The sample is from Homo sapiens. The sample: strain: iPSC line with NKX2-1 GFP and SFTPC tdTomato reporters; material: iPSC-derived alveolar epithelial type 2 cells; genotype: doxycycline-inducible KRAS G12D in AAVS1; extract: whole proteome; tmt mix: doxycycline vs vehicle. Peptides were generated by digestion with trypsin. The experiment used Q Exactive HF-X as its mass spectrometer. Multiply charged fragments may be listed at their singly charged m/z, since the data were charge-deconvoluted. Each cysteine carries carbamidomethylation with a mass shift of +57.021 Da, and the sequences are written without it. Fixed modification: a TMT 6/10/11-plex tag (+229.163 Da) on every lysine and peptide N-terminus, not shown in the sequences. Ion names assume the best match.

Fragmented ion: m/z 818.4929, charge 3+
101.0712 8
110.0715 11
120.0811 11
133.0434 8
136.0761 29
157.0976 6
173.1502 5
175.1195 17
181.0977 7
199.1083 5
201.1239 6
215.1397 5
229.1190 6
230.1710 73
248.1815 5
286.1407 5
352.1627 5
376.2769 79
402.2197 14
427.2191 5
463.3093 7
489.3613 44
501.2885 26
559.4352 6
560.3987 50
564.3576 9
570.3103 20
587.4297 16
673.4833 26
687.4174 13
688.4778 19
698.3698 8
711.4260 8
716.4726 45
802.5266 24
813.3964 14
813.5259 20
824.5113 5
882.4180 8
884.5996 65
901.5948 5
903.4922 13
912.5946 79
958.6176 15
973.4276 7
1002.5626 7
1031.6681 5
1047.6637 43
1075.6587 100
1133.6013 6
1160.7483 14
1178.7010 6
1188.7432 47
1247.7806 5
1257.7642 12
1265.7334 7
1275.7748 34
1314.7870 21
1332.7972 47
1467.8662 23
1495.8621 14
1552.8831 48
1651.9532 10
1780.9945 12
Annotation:
136.0761: immonium Y
157.0976: internal GV
201.1239: internal LS
229.1190: internal VE
230.1710: intact tag
286.1407: internal GVE
376.2769: y1
489.3613: y2
559.4352: a1
560.3987: y3
587.4297: b1
673.4833: y4
688.4778: a2
716.4726: b2
802.5266: y5
813.5259: b3
884.5996: a4
901.5948: y6
912.5946: b4
958.6176: y7
1047.6637: a5
1075.6587: b5
1160.7483: a6
1178.7010: y9
1188.7432: b6
1247.7806: a7
1257.7642: b7-H2O
1265.7334: y10
1275.7748: b7
1314.7870: b8-H2O
1332.7972: b8
1467.8662: a9
1495.8621: b9
1552.8831: b10
1651.9532: b11
1780.9945: b12
First choice: KEPVYLSGYGVELAIK
Confidence: 0.99
Competing matches: nothing close
Molecular formula: C107[13C]12H192N21[15N]3O30; Calculated mass: 2452.4550 Da; Explained intensity: 80%; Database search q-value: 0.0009; Species: Homo sapiens; Precursor neutral mass: 2452.457 Da; Order not shown by the fragments: none